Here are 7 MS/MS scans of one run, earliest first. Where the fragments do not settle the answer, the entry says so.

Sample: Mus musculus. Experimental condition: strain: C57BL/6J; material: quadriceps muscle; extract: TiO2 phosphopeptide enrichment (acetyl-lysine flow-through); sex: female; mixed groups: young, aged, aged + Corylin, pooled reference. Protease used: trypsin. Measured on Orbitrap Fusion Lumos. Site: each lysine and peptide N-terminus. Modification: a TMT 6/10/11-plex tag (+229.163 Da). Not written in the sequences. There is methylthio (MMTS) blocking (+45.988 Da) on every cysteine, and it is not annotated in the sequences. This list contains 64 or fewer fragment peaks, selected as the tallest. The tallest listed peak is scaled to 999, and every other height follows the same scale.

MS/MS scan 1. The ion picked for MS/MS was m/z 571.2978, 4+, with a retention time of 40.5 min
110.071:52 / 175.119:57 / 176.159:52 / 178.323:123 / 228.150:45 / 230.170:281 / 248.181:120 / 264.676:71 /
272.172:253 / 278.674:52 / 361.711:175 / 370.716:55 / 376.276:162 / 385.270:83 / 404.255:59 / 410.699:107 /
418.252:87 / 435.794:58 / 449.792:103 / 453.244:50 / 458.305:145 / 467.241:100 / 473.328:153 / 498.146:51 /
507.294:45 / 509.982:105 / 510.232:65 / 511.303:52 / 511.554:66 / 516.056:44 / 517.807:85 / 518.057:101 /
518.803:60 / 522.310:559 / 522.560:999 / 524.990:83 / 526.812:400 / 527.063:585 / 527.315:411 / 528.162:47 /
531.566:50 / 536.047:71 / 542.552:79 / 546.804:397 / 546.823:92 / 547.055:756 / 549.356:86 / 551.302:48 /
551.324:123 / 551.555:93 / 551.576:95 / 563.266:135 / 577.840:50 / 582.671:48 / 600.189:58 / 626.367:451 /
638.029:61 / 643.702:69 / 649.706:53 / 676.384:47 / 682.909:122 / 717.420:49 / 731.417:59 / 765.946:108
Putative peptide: S[Phospho]RTPS[Phospho]LPTPPTREPK
How sure: low, 55%
Could also be: SRT[Phospho]PS[Phospho]LPTPPTREPK (low, 40%)
Annotated peaks, assuming the first:
110.071:52 (none) / 175.119:57 (none) / 176.159:52 (none) / 178.323:123 (none) / 228.150:45 (b(2)-98^2) / 230.170:281 (tag ion) / 248.181:120 (none) / 264.676:71 (none) /
272.172:253 (none) / 278.674:52 (b(3)-98^2) / 361.711:175 (none) / 370.716:55 (none) / 376.276:162 (y(1)) / 385.270:83 (none) / 404.255:59 (none) / 410.699:107 (b(5)-98^2) /
418.252:87 (none) / 435.794:58 (none) / 449.792:103 (none) / 453.244:50 (none) / 458.305:145 (none) / 467.241:100 (b(6)-98^2) / 473.328:153 (y(2)) / 498.146:51 (none) /
507.294:45 (none) / 509.982:105 (none) / 510.232:65 (none) / 511.303:52 (none) / 511.554:66 (none) / 516.056:44 (none) / 517.807:85 (none) / 518.057:101 (none) /
518.803:60 (y(7)-17^2) / 522.310:559 (none) / 522.560:999 (none) / 524.990:83 (none) / 526.812:400 (none) / 527.063:585 (none) / 527.315:411 (y(7)^2) / 528.162:47 (none) /
531.566:50 (none) / 536.047:71 (none) / 542.552:79 (none) / 546.804:397 (prec-98^4) / 546.823:92 (none) / 547.055:756 (prec-98^4 13C) / 549.356:86 (none) / 551.302:48 (none) /
551.324:123 (none) / 551.555:93 (none) / 551.576:95 (none) / 563.266:135 (none) / 577.840:50 (y(8)^2) / 582.671:48 (none) / 600.189:58 (none) / 626.367:451 (y(9)^2) /
638.029:61 (none) / 643.702:69 (none) / 649.706:53 (none) / 676.384:47 (none) / 682.909:122 (y(10)^2) / 717.420:49 (y(11)-98^2) / 731.417:59 (none) / 765.946:108 (y(12)-98^2)

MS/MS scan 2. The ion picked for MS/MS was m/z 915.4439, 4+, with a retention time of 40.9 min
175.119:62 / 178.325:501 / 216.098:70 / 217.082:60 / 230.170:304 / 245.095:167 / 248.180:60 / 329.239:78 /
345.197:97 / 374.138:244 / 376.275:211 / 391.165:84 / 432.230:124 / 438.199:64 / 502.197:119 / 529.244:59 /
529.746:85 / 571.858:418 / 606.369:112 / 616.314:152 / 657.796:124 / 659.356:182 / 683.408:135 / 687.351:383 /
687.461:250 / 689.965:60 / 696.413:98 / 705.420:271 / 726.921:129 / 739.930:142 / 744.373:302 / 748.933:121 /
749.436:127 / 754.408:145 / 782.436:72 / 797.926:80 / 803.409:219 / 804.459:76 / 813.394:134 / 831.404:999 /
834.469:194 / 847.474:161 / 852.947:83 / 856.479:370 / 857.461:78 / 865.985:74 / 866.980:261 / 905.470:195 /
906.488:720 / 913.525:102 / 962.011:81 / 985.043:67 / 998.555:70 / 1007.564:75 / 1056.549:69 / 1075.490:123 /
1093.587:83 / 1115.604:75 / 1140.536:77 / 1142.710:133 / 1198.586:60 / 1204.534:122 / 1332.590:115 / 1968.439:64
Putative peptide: DSPSAGSPM[Oxidation]EQSESTLSQSPTS[Phospho]PTTRPTLK
How sure: high, 98%
Annotated peaks:
175.119:62 (none) / 178.325:501 (none) / 216.098:70 (QS internal) / 217.082:60 (SE internal) / 230.170:304 (tag ion) / 245.095:167 (PM[Oxidation] internal) / 248.180:60 (none) / 329.239:78 (none) /
345.197:97 (b(1)) / 374.138:244 (PM[Oxidation]E internal) / 376.275:211 (y(1)) / 391.165:84 (none) / 432.230:124 (b(2)) / 438.199:64 (none) / 502.197:119 (PM[Oxidation]EQ internal) / 529.244:59 (none) /
529.746:85 (none) / 571.858:418 (y(8)^2) / 606.369:112 (y(9)-98^2) / 616.314:152 (b(4)) / 657.796:124 (none) / 659.356:182 (a(5)) / 683.408:135 (none) / 687.351:383 (b(5)) /
687.461:250 (y(4)) / 689.965:60 (none) / 696.413:98 (none) / 705.420:271 (y(11)-98^2) / 726.921:129 (none) / 739.930:142 (none) / 744.373:302 (b(6)) / 748.933:121 (y(12)-98^2) /
749.436:127 (y(12)-98^2 13C) / 754.408:145 (y(11)^2) / 782.436:72 (none) / 797.926:80 (y(12)^2) / 803.409:219 (a(7)) / 804.459:76 (none) / 813.394:134 (b(7)-18) / 831.404:999 (b(7)) /
834.469:194 (none) / 847.474:161 (none) / 852.947:83 (y(13)-18^2) / 856.479:370 (y(14)-98^2) / 857.461:78 (none) / 865.985:74 (none) / 866.980:261 (none) / 905.470:195 (y(14)^2) /
906.488:720 (none) / 913.525:102 (none) / 962.011:81 (y(15)^2) / 985.043:67 (none) / 998.555:70 (none) / 1007.564:75 (none) / 1056.549:69 (none) / 1075.490:123 (b(9)) /
1093.587:83 (none) / 1115.604:75 (none) / 1140.536:77 (b(10)-64) / 1142.710:133 (y(8)) / 1198.586:60 (none) / 1204.534:122 (b(10)) / 1332.590:115 (b(11)) / 1968.439:64 (none)

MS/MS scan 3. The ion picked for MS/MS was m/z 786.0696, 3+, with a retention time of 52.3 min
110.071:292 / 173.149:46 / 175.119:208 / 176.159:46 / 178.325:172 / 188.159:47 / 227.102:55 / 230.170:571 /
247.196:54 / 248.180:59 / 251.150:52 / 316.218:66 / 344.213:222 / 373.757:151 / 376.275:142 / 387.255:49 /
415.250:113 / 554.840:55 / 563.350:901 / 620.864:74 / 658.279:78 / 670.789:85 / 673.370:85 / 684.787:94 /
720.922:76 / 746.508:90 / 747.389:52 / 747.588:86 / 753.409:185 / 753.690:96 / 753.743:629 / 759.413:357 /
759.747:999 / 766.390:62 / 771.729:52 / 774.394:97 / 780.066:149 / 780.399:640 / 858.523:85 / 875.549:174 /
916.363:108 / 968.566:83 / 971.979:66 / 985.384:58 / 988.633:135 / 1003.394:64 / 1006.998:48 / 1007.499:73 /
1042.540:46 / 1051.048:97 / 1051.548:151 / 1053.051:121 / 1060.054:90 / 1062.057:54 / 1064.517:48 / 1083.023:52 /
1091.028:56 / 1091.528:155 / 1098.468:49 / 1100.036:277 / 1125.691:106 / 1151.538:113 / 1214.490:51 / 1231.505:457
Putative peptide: NAY[Phospho]EESLDHLETLKR
How sure: high, 99%
Annotated peaks:
110.071:292 (immonium H) / 173.149:46 (none) / 175.119:208 (y(1)) / 176.159:46 (none) / 178.325:172 (none) / 188.159:47 (none) / 227.102:55 (none) / 230.170:571 (tag ion) /
247.196:54 (none) / 248.180:59 (none) / 251.150:52 (HL internal) / 316.218:66 (a(1)) / 344.213:222 (b(1)) / 373.757:151 (y(4)^2) / 376.275:142 (none) / 387.255:49 (a(2)) /
415.250:113 (b(2)) / 554.840:55 (y(7)-17^2) / 563.350:901 (y(7)^2) / 620.864:74 (y(8)^2) / 658.279:78 (b(3)) / 670.789:85 (none) / 673.370:85 (none) / 684.787:94 (b(9)^2) /
720.922:76 (y(10)^2) / 746.508:90 (y(4)) / 747.389:52 (none) / 747.588:86 (none) / 753.409:185 (prec-98^3) / 753.690:96 (none) / 753.743:629 (none) / 759.413:357 (none) /
759.747:999 (none) / 766.390:62 (none) / 771.729:52 (none) / 774.394:97 (none) / 780.066:149 (prec-18^3) / 780.399:640 (prec-17^3) / 858.523:85 (y(5)-17) / 875.549:174 (y(5)) /
916.363:108 (b(5)) / 968.566:83 (none) / 971.979:66 (none) / 985.384:58 (b(6)-18) / 988.633:135 (y(6)) / 1003.394:64 (b(6)) / 1006.998:48 (y(14)^2) / 1007.499:73 (y(14)^2 13C) /
1042.540:46 (none) / 1051.048:97 (none) / 1051.548:151 (none) / 1053.051:121 (none) / 1060.054:90 (none) / 1062.057:54 (none) / 1064.517:48 (none) / 1083.023:52 (b(14)-17^2) /
1091.028:56 (none) / 1091.528:155 (none) / 1098.468:49 (b(7)-18) / 1100.036:277 (none) / 1125.691:106 (y(7)) / 1151.538:113 (none) / 1214.490:51 (b(8)-17) / 1231.505:457 (b(8))

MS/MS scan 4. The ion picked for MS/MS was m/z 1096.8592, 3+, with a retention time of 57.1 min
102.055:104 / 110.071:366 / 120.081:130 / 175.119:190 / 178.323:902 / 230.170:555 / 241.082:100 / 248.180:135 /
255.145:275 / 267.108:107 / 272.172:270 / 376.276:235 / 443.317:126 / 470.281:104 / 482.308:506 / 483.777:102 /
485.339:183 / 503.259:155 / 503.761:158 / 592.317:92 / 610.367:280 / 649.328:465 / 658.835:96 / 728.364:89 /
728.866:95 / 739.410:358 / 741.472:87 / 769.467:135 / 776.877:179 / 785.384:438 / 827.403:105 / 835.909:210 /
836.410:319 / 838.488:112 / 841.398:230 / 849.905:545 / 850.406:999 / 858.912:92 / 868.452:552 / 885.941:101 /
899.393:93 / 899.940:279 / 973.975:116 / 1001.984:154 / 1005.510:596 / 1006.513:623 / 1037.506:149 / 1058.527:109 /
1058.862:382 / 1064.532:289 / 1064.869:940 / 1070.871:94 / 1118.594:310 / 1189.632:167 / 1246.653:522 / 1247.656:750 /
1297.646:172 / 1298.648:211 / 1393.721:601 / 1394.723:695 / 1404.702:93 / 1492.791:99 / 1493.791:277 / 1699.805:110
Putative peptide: VRHFS[Phospho]QSEDTGNEVFGALHEEQPLPR
How sure: fairly high, 90%
Could also be: VRHFSQS[Phospho]EDTGNEVFGALHEEQPLPR (very low, 5%)
Annotated peaks, assuming the first:
102.055:104 (immonium E) / 110.071:366 (immonium H) / 120.081:130 (immonium F) / 175.119:190 (y(1)) / 178.323:902 (none) / 230.170:555 (tag ion) / 241.082:100 (none) / 248.180:135 (none) /
255.145:275 (y(2)-17) / 267.108:107 (HE internal) / 272.172:270 (y(2)) / 376.276:235 (none) / 443.317:126 (none) / 470.281:104 (none) / 482.308:506 (y(4)) / 483.777:102 (b(6)-98^2) /
485.339:183 (b(2)) / 503.259:155 (y(8)^2) / 503.761:158 (y(8)^2 13C) / 592.317:92 (none) / 610.367:280 (y(5)) / 649.328:465 (b(9)-98^2) / 658.835:96 (none) / 728.364:89 (b(11)-98^2) /
728.866:95 (b(11)-98^2 13C) / 739.410:358 (y(6)) / 741.472:87 (a(4)) / 769.467:135 (b(4)) / 776.877:179 (none) / 785.384:438 (b(12)-98^2) / 827.403:105 (none) / 835.909:210 (none) /
836.410:319 (none) / 838.488:112 (b(5)-98) / 841.398:230 (none) / 849.905:545 (b(13)-98^2) / 850.406:999 (b(13)-98^2 13C) / 858.912:92 (none) / 868.452:552 (y(7)) / 885.941:101 (none) /
899.393:93 (none) / 899.940:279 (none) / 973.975:116 (none) / 1001.984:154 (none) / 1005.510:596 (y(8)) / 1006.513:623 (y(8) 13C) / 1037.506:149 (none) / 1058.527:109 (none) /
1058.862:382 (none) / 1064.532:289 (b(6)) / 1064.869:940 (none) / 1070.871:94 (none) / 1118.594:310 (y(9)) / 1189.632:167 (y(10)) / 1246.653:522 (y(11)) / 1247.656:750 (y(11) 13C) /
1297.646:172 (b(9)-98) / 1298.648:211 (b(9)-98 13C) / 1393.721:601 (y(12)) / 1394.723:695 (y(12) 13C) / 1404.702:93 (none) / 1492.791:99 (y(13)) / 1493.791:277 (none) / 1699.805:110 (none)

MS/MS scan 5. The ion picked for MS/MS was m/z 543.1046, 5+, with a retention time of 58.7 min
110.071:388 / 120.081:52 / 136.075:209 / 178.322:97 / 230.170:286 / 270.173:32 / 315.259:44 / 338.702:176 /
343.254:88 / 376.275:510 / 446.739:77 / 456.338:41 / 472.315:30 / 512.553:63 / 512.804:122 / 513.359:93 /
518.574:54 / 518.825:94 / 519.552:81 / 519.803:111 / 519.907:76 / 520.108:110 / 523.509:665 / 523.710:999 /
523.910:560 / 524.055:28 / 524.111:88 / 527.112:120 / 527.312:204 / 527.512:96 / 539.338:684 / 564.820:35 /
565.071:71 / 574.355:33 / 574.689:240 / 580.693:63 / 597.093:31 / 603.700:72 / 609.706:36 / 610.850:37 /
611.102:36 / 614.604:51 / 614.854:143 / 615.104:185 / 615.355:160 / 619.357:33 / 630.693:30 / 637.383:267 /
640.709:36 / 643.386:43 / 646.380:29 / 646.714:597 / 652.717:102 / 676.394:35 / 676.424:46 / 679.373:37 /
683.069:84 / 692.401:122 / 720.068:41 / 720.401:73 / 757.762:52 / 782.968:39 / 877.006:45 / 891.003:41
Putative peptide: LIGYFKS[Phospho]KDSEHYK
How sure: medium, 65%
Could also be: LIGY[Phospho]FKSKDSEHYK (very low, 20%); LIGYFKSKDS[Phospho]EHYK (very low, 10%)
Annotated peaks, assuming the first:
110.071:388 (immonium H) / 120.081:52 (immonium F) / 136.075:209 (immonium Y) / 178.322:97 (none) / 230.170:286 (tag ion) / 270.173:32 (y(2)^2) / 315.259:44 (a(1)) / 338.702:176 (y(3)^2) /
343.254:88 (b(1)) / 376.275:510 (y(1)) / 446.739:77 (y(5)^2) / 456.338:41 (b(2)) / 472.315:30 (none) / 512.553:63 (none) / 512.804:122 (none) / 513.359:93 (b(3)) /
518.574:54 (none) / 518.825:94 (none) / 519.552:81 (none) / 519.803:111 (none) / 519.907:76 (none) / 520.108:110 (none) / 523.509:665 (prec-98^5) / 523.710:999 (prec-98^5 13C) /
523.910:560 (prec-98^5 13C2) / 524.055:28 (none) / 524.111:88 (prec-98^5 13C3) / 527.112:120 (none) / 527.312:204 (none) / 527.512:96 (none) / 539.338:684 (y(2)) / 564.820:35 (none) /
565.071:71 (none) / 574.355:33 (none) / 574.689:240 (none) / 580.693:63 (none) / 597.093:31 (none) / 603.700:72 (none) / 609.706:36 (none) / 610.850:37 (none) /
611.102:36 (none) / 614.604:51 (none) / 614.854:143 (none) / 615.104:185 (none) / 615.355:160 (none) / 619.357:33 (none) / 630.693:30 (none) / 637.383:267 (none) /
640.709:36 (none) / 643.386:43 (none) / 646.380:29 (none) / 646.714:597 (none) / 652.717:102 (none) / 676.394:35 (y(3)) / 676.424:46 (b(4)) / 679.373:37 (b(11)^3) /
683.069:84 (none) / 692.401:122 (none) / 720.068:41 (none) / 720.401:73 (none) / 757.762:52 (none) / 782.968:39 (none) / 877.006:45 (none) / 891.003:41 (none)

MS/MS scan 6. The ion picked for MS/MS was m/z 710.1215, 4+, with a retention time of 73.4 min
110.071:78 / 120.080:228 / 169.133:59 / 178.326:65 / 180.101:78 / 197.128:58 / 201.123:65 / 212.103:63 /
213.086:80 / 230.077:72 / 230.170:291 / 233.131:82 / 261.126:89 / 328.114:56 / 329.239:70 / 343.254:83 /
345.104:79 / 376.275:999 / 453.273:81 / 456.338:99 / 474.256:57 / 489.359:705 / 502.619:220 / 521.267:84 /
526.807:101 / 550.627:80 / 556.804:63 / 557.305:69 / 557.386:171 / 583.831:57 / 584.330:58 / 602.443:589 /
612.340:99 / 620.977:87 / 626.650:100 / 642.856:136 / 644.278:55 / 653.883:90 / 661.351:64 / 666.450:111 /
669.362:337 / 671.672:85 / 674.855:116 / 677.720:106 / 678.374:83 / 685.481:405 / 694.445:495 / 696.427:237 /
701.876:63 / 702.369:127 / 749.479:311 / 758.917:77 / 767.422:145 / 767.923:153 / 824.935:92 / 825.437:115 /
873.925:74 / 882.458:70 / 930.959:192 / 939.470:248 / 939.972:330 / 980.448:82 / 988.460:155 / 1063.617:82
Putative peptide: IITHPNFNGNT[Phospho]LDNDIM[Oxidation]LIK
How sure: high, 99%
Annotated peaks:
110.071:78 (immonium H) / 120.080:228 (immonium F) / 169.133:59 (none) / 178.326:65 (none) / 180.101:78 (none) / 197.128:58 (none) / 201.123:65 (none) / 212.103:63 (PN internal) /
213.086:80 (none) / 230.077:72 (DN internal) / 230.170:291 (tag ion) / 233.131:82 (IM[Oxidation]-28 internal) / 261.126:89 (IM[Oxidation] internal) / 328.114:56 (none) / 329.239:70 (none) / 343.254:83 (b(1)) /
345.104:79 (DND internal) / 376.275:999 (y(1)) / 453.273:81 (b(6)^2) / 456.338:99 (b(2)) / 474.256:57 (none) / 489.359:705 (y(2)) / 502.619:220 (none) / 521.267:84 (none) /
526.807:101 (b(7)^2) / 550.627:80 (none) / 556.804:63 (none) / 557.305:69 (none) / 557.386:171 (b(3)) / 583.831:57 (b(8)^2) / 584.330:58 (b(8)^2 13C) / 602.443:589 (y(3)) /
612.340:99 (b(9)^2) / 620.977:87 (none) / 626.650:100 (none) / 642.856:136 (none) / 644.278:55 (PNFNGN internal) / 653.883:90 (none) / 661.351:64 (none) / 666.450:111 (a(4)) /
669.362:337 (b(10)^2) / 671.672:85 (none) / 674.855:116 (none) / 677.720:106 (none) / 678.374:83 (none) / 685.481:405 (y(4)-64) / 694.445:495 (b(4)) / 696.427:237 (none) /
701.876:63 (none) / 702.369:127 (none) / 749.479:311 (y(4)) / 758.917:77 (y(11)-98^2) / 767.422:145 (b(12)-98^2) / 767.923:153 (b(12)-98^2 13C) / 824.935:92 (b(13)-98^2) / 825.437:115 (b(13)-98^2 13C) /
873.925:74 (b(13)^2) / 882.458:70 (none) / 930.959:192 (none) / 939.470:248 (b(15)-98^2) / 939.972:330 (b(15)-98^2 13C) / 980.448:82 (none) / 988.460:155 (b(15)^2) / 1063.617:82 (none)

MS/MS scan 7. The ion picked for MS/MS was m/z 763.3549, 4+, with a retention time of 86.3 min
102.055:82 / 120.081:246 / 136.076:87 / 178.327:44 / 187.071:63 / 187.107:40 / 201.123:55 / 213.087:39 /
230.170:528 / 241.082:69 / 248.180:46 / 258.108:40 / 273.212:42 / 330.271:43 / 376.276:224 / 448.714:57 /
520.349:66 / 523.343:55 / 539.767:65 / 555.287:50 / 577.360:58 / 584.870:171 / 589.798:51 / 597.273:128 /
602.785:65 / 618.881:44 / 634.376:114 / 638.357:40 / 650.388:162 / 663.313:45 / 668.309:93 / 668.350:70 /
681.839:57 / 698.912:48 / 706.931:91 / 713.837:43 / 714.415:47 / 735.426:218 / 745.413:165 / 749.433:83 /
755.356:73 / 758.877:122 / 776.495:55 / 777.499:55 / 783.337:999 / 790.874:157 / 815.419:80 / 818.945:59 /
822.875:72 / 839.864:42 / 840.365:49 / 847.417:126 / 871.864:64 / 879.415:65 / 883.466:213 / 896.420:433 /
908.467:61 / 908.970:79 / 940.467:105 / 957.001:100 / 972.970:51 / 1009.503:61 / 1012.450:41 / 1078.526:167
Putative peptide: CFAADIISVLAM[Oxidation]TM[Oxidation]S[Phospho]GERECLK
How sure: high, 98%
Annotated peaks:
102.055:82 (immonium E) / 120.081:246 (immonium F) / 136.076:87 (none) / 178.327:44 (none) / 187.071:63 (none) / 187.107:40 (none) / 201.123:55 (none) / 213.087:39 (none) /
230.170:528 (tag ion) / 241.082:69 (none) / 248.180:46 (none) / 258.108:40 (AAD internal) / 273.212:42 (none) / 330.271:43 (none) / 376.276:224 (y(1)) / 448.714:57 (none) /
520.349:66 (none) / 523.343:55 (none) / 539.767:65 (none) / 555.287:50 (y(7)^2) / 577.360:58 (none) / 584.870:171 (none) / 589.798:51 (y(8)-98^2) / 597.273:128 (b(3)) /
602.785:65 (none) / 618.881:44 (none) / 634.376:114 (none) / 638.357:40 (y(3)) / 650.388:162 (none) / 663.313:45 (y(9)-98^2) / 668.309:93 (b(4)) / 668.350:70 (none) /
681.839:57 (none) / 698.912:48 (none) / 706.931:91 (none) / 713.837:43 (y(10)-98^2) / 714.415:47 (none) / 735.426:218 (none) / 745.413:165 (none) / 749.433:83 (none) /
755.356:73 (none) / 758.877:122 (none) / 776.495:55 (none) / 777.499:55 (none) / 783.337:999 (b(5)) / 790.874:157 (none) / 815.419:80 (none) / 818.945:59 (none) /
822.875:72 (y(12)-98^2) / 839.864:42 (y(12)-64^2) / 840.365:49 (y(12)-64^2 13C) / 847.417:126 (none) / 871.864:64 (y(12)^2) / 879.415:65 (y(13)-98^2) / 883.466:213 (none) / 896.420:433 (b(6)) /
908.467:61 (none) / 908.970:79 (none) / 940.467:105 (none) / 957.001:100 (none) / 972.970:51 (none) / 1009.503:61 (b(7)) / 1012.450:41 (y(15)-18^2) / 1078.526:167 (b(8)-18)